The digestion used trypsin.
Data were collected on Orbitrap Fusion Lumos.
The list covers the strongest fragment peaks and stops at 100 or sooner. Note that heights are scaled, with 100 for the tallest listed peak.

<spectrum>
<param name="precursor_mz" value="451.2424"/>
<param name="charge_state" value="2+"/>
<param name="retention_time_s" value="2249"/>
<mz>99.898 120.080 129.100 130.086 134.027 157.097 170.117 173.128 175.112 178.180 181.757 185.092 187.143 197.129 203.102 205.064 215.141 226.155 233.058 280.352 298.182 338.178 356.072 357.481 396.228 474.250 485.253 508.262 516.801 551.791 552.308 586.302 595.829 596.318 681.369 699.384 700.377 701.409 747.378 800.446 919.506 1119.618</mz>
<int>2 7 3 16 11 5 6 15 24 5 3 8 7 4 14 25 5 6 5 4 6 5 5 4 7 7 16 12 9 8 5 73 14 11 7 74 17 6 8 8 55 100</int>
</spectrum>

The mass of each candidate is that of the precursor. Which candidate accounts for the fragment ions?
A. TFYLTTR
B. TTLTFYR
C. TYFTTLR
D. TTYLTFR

B.

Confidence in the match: 98%
Identified fragments: 338.178 y2; 485.253 y3; 586.302 y4; 699.384 y5; 203.102 b2; 681.369 y5-H2O; 185.092 b2-H2O; 298.182 b3-H2O; 120.080 imm(F)